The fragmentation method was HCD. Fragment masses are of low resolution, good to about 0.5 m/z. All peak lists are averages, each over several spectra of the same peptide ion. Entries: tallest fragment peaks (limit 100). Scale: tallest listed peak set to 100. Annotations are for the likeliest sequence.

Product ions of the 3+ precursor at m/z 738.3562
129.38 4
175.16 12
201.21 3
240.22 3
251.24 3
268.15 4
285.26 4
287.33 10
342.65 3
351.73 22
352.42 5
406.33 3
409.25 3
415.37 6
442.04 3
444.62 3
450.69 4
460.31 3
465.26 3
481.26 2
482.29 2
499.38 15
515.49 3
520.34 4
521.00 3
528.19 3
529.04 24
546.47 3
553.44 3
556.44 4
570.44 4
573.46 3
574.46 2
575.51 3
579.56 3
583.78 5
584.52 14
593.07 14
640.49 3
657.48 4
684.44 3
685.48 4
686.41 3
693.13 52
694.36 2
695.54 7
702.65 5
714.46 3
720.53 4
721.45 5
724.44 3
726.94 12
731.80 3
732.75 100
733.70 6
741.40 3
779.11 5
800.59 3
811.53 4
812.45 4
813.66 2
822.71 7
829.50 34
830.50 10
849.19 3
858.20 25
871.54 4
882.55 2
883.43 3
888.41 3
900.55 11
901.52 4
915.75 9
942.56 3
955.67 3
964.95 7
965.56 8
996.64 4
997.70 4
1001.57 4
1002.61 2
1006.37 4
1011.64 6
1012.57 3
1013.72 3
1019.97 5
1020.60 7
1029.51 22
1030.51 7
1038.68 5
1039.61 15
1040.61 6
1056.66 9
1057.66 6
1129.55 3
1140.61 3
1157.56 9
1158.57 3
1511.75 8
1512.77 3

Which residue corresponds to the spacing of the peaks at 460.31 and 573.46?
gap=113.15; residue=leucine or isoleucine (L/I); residue mass=113.08

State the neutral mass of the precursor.
2212.047 Da, where the mass equals 3 times (m/z − 1.00728).

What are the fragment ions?
y1 (175.16), b2 (285.26), y4^2+ (287.33), y5^2+ (351.73), y3 (460.31), b4-NH3 (482.29), b4 (499.38), b10^2+ (515.49), y9^2+ (529.04), y4-NH3 (556.44), y4 (573.46), y10^2+ (593.07), y5-NH3 (685.48), y12^2+ (693.13), b7 (714.46), parent-H2O^3+ (732.75), y14^2+ (779.11), b8 (829.50), b8 isotope (830.50), y16^2+ (858.20), y7-NH3 (871.54), b9-NH3 (883.43), b9 (900.55), b9 isotope (901.52), y17^2+ (915.75), y8-NH3 (942.56), b18^2+ (955.67), b10 (1029.51), b10 isotope (1030.51), y9-NH3 (1039.61), y9-NH3 isotope (1040.61), y9 (1056.66), y9 isotope (1057.66), b11-NH3 (1140.61), b11 (1157.56), b11 isotope (1158.57), b15 (1511.75), b15 isotope (1512.77)

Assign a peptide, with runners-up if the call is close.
{"QRVDASGDAEQPAADELRER": "very strong"}

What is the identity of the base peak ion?
You are looking at parent-H2O^3+ at m/z 732.75, which corresponds to the whole peptide after loss of water.

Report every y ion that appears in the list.
y1, y3, y4, y5, y9, y10, y12, y14, y16 and y17.

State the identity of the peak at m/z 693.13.
m/z 693.13 represents y12^2+, namely the last 12 residues (AEQPAADELRER), charge 2+.